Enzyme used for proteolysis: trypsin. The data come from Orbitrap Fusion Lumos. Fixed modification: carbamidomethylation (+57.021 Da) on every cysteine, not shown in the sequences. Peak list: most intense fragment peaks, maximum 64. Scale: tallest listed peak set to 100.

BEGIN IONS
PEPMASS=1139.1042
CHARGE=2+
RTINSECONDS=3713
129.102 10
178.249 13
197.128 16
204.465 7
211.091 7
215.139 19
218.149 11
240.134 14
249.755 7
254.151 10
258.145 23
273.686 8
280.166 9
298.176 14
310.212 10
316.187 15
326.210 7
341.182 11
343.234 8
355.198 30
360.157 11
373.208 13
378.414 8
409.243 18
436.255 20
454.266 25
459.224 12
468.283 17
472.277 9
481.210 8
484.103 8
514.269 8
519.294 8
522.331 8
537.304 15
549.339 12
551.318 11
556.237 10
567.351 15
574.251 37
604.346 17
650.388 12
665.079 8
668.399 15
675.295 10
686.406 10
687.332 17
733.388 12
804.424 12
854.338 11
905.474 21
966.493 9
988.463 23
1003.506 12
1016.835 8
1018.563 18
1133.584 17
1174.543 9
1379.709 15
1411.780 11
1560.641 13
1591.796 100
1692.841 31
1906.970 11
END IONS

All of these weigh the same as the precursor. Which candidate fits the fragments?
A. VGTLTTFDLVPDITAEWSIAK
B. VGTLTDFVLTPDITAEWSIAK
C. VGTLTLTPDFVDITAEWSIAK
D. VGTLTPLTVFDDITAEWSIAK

Candidate C: VGTLTLTPDFVDITAEWSIAK. Count the b and y ions that match: 10 for A, 10 for B, 14 for C and 10 for D.

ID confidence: confident, 99%
Matched peaks: a(2) 129.102 | TL-H2O internal 197.128 | TL internal 215.139 | y(2) 218.149 | b(3)-H2O 240.134 | b(3) 258.145 | TLT-H2O internal 298.176 | TLT internal 316.187 | PDF internal 360.157 | GTLT internal 373.208 | b(5)-H2O 454.266 | PDFV internal 459.224 | b(5) 472.277 | b(6)-H2O 567.351 | PDFVD internal 574.251 | y(5) 604.346 | b(7)-H2O 668.399 | b(7) 686.406 | PDFVDI internal 687.332 | y(6) 733.388 | y(7) 804.424 | y(8) 905.474 | y(9) 1018.563 | y(10) 1133.584 | y(12) 1379.709 | y(14) 1591.796 | y(15) 1692.841 | y(17) 1906.970